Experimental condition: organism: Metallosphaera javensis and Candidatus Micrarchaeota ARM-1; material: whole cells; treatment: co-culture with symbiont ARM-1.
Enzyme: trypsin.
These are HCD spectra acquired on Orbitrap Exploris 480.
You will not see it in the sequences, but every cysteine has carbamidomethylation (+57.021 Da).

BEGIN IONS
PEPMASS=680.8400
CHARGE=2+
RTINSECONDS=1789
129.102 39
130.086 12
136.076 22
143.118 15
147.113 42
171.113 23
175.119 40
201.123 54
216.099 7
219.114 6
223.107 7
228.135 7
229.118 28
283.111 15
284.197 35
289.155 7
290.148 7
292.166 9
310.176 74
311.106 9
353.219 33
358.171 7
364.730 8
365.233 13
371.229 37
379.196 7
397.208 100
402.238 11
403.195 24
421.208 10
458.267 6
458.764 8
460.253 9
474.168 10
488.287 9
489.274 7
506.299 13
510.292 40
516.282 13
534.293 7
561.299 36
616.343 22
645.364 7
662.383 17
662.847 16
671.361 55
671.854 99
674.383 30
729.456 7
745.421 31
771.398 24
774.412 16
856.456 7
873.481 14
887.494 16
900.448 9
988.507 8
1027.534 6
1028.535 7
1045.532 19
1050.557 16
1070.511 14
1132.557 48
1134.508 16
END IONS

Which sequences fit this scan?
  VESGDQAITAVDR	very strong

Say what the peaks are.
201.123 → a2
1132.557 → y11
175.119 → y1
561.299 → y5
745.421 → y7
674.383 → y6
229.118 → b2
1045.532 → y10
873.481 → y8
460.253 → y4
988.507 → y9
290.148 → y2
856.456 → y8-NH3

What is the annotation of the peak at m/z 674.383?
At m/z 674.383: y6, corresponding to the last 6 residues (ITAVDR), charge 1+.

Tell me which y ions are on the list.
y1, y2, y4, y5, y6, y7, y8, y9, y10 and y11.